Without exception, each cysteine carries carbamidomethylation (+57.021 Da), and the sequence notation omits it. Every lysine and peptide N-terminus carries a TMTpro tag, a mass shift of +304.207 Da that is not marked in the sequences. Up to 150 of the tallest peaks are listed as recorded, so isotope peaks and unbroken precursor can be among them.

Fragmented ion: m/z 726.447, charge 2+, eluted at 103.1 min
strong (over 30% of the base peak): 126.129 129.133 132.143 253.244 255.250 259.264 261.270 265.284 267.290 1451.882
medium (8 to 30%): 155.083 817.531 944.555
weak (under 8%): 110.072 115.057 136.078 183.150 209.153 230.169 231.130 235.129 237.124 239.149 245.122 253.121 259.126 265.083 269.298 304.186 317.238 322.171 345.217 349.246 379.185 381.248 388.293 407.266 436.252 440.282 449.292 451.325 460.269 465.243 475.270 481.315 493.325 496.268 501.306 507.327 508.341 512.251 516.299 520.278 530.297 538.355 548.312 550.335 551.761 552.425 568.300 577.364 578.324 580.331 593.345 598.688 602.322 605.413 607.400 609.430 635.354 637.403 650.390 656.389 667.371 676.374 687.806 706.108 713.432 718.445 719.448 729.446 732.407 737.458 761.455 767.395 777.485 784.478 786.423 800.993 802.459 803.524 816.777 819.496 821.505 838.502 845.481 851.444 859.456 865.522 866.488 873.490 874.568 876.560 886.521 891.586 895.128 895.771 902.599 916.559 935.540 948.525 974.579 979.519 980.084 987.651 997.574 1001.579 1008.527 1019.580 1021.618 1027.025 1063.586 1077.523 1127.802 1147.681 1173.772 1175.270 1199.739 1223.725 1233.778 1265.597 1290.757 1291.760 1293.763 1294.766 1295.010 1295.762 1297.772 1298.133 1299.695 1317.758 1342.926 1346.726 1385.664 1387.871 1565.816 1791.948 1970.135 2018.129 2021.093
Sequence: CLGPLVGK
Assignment confidence: high, 90%
Modified residues: only the fixed ones | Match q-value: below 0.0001 | Measured neutral mass: 1450.879 Da | Residues the ladder does not order: none
What each peak is: reporter ion = 129.133, reporter ion = 132.143, prec = 1451.882, reporter ion = 126.129, y5 = 817.531, b6 = 944.555, y6 = 874.568, b1 = 465.243, y2 = 508.341, b5 = 845.481, y7 = 987.651, y3 = 607.400, b3 = 635.354, b2 = 578.324, y1 = 451.325, a6 = 916.559, a2 = 550.335, b7 = 1001.579, b4 = 732.407

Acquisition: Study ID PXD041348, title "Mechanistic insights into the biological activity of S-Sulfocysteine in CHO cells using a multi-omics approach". In terms of species, the sample is from Cricetulus griseus. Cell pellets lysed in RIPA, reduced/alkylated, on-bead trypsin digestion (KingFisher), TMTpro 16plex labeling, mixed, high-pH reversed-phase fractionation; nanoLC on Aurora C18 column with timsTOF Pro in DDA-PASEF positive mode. Proteins were proteolysed with trypsin. The measurements were made on timsTOF Pro.